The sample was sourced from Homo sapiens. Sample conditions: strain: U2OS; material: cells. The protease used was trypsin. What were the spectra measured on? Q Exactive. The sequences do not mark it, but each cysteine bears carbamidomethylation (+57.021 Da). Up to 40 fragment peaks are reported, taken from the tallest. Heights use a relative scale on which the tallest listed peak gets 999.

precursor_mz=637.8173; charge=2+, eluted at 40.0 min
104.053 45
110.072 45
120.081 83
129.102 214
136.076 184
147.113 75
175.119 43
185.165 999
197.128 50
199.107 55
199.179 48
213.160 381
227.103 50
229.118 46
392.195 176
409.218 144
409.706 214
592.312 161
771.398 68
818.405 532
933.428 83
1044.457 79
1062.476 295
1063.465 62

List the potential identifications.
IVEDPESLNMK
Estimated confidence: 99%
Other possibilities: none close

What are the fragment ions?
185.17 is a2+; 818.41 is y7+; 213.16 is b2+; 1062.48 is y9+; 129.10 is y1-H2O+; 409.71 is y7++; 392.20 is y3+; 592.31 is y5+; 933.43 is y8+; 1044.46 is y9-H2O+; 147.11 is y1+; 199.11 is internal PE-CO; 227.10 is internal PE; 229.12 is internal VE; 104.05 is M immonium

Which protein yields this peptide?
FAST kinase domain-containing protein 2, mitochondrial (FASTKD2, Q9NYY8), residues 444 to 454.

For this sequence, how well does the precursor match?
The mass error is -1.8 ppm, as the calculated m/z is 637.8185.

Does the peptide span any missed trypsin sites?
No missed cleavages.

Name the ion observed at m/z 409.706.
m/z 409.706 is identified as y7++, representing the last 7 residues (PESLNMK), charge 2+.